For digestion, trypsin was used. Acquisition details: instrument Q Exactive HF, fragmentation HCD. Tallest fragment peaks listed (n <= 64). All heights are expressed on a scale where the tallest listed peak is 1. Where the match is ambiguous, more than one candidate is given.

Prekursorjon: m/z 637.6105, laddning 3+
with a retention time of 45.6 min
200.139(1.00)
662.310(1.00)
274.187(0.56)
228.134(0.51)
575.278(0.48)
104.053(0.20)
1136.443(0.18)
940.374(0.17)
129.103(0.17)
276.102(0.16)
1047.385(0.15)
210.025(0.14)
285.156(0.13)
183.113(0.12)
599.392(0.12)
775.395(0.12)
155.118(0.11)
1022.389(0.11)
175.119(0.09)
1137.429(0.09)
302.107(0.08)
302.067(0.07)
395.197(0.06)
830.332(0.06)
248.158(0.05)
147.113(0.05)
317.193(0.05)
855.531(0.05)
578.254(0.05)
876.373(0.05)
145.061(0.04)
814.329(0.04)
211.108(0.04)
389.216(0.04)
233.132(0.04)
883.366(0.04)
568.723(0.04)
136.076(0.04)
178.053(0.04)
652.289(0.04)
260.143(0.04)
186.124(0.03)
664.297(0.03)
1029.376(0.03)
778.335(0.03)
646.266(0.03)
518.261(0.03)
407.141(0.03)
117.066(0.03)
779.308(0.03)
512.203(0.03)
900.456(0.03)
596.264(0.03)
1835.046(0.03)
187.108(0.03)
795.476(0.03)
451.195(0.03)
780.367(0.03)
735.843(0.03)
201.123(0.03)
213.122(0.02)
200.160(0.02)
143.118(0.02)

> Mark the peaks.
104.053 = immonium M; 117.066 = a2; 145.061 = b2; 175.119 = y1; 183.113 = internal LS-H2O; 200.139 = internal NL-CO; 201.123 = internal LS; 228.134 = internal NL; 260.143 = internal MK; 274.187 = y2; 276.102 = b3; 389.216 = y3; 407.141 = b4; 518.261 = y4; 568.723 = b10++; 575.278 = y5; 646.266 = b6-H2O; 662.310 = y6; 775.395 = y7; 1022.389 = b9; 1136.443 = b10

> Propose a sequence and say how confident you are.
* SGMMKENEDNLSGEDVR (99%)

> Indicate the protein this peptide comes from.
DNA gyrase subunit B (gyrB, A0A3S6QLJ1, Liquorilactobacillus hordei), residues 315 to 331.

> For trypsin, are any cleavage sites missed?
n = 1; after K5.